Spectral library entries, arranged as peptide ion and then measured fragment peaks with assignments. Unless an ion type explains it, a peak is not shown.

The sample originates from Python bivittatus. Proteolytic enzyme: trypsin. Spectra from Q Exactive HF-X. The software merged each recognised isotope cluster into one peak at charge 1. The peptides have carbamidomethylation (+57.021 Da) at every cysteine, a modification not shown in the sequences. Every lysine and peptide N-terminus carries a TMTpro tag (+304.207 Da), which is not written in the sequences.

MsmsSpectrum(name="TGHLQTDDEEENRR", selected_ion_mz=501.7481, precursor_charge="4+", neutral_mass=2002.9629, peaks=[
    (110.07, 999, "imm H"),
    (112.09, 132, "imm R-17"),
    (158.09, 85, "y1-17"),
    (167.09, 58, "internal GH-28"),
    (175.12, 327, "y1"),
    (195.09, 47, "internal GH"),
    (223.14, 122, "y3^2"),
    (287.66, 72, "y4^2"),
    (406.26, 107, "b1"),
    (407.69, 60, "y6-18^2"),
    (428.24, 58, "y3-17"),
    (463.28, 777, "b2"),
    (474.21, 145, "y7^2"),
    (557.28, 55, "y4-17"),
    (572.35, 613, "a3"),
    (586.80, 75, "b8^2"),
    (600.34, 797, "b3"),
    (703.35, 158, "y5"),
    (771.85, 54, "b11-17^2"),
    (832.39, 454, "y6"),
    (841.48, 68, "b5"),
    (1062.44, 127, "y8"),
    (1163.49, 457, "y9"),
    (1273.54, 238, "y10-18"),
    (1404.63, 454, "y11")
])
Reliability: near certain, 99%

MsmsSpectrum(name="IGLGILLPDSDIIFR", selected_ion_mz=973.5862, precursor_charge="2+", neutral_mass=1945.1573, peaks=[
    (175.12, 377, "y1"),
    (305.16, 117, "y2-17"),
    (305.21, 329, "tag ion"),
    (390.30, 372, "a1"),
    (418.30, 856, "b1"),
    (475.32, 274, "b2"),
    (548.36, 646, "y4"),
    (588.40, 220, "b3"),
    (645.42, 302, "b4"),
    (750.42, 999, "y6"),
    (758.51, 456, "b5"),
    (871.59, 570, "b6"),
    (962.49, 196, "y8"),
    (984.68, 423, "b7")
])
Reliability: near certain, 99%

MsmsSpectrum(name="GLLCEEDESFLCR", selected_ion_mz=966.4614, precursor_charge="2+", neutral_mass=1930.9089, peaks=[
    (120.08, 47, "imm F"),
    (175.12, 133, "y1"),
    (305.21, 83, "tag ion"),
    (318.12, 52, "y2-17"),
    (362.24, 81, "b1"),
    (447.32, 42, "a2"),
    (475.32, 106, "b2"),
    (588.40, 103, "b3"),
    (682.33, 128, "y5"),
    (748.43, 51, "b4"),
    (811.38, 302, "y6"),
    (877.48, 50, "b5"),
    (926.40, 51, "y7"),
    (1006.52, 40, "b6"),
    (1055.44, 51, "y8"),
    (1121.55, 99, "b7"),
    (1250.59, 41, "b8"),
    (1344.52, 76, "y10"),
    (1457.60, 69, "y11"),
    (1931.91, 999, "prec")
])
Reliability: near certain, 99%

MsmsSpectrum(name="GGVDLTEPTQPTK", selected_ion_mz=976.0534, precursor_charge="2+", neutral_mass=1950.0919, peaks=[
    (305.21, 98, "tag ion"),
    (327.17, 40, "internal PTQ"),
    (362.24, 86, "b1"),
    (419.26, 84, "b2"),
    (451.32, 260, "y1"),
    (490.33, 59, "a3"),
    (518.33, 134, "b3"),
    (552.37, 38, "y2"),
    (631.41, 44, "y3-18"),
    (633.35, 530, "b4"),
    (649.42, 999, "y3"),
    (746.44, 222, "b5"),
    (760.45, 104, "y4-17"),
    (777.48, 76, "y4"),
    (829.47, 76, "b6-18"),
    (847.48, 222, "b6"),
    (878.53, 43, "y5"),
    (958.51, 110, "b7-18"),
    (1086.61, 57, "y7-18"),
    (1104.62, 83, "y7"),
    (1156.62, 46, "b9-18"),
    (1174.63, 83, "b9"),
    (1205.67, 72, "y8"),
    (1274.69, 53, "a10"),
    (1284.67, 65, "b10-18"),
    (1302.69, 200, "b10"),
    (1318.75, 100, "y9"),
    (1433.78, 41, "y10")
])
Reliability: near certain, 99%

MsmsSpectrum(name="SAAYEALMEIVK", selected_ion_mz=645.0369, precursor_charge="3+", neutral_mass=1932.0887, peaks=[
    (136.08, 124, "imm Y"),
    (217.14, 24, "internal LM-28"),
    (233.10, 19, "internal ME-28"),
    (245.13, 23, "internal LM"),
    (261.09, 111, "internal ME"),
    (293.11, 59, "internal YE"),
    (305.21, 21, "tag ion"),
    (364.15, 16, "internal AYE"),
    (374.17, 28, "internal LME"),
    (392.25, 13, "b1"),
    (451.32, 410, "y1"),
    (463.28, 32, "b2"),
    (534.32, 227, "b3"),
    (550.39, 469, "y2"),
    (663.47, 149, "y3"),
    (697.38, 273, "b4"),
    (774.50, 25, "y4-18"),
    (792.51, 103, "y4"),
    (798.43, 25, "a5"),
    (826.43, 646, "b5"),
    (869.47, 17, "a6"),
    (897.46, 999, "b6"),
    (923.56, 54, "y5"),
    (982.55, 11, "a7"),
    (1010.55, 274, "b7"),
    (1141.59, 22, "b8"),
    (1270.63, 35, "b9")
])
Reliability: near certain, 99%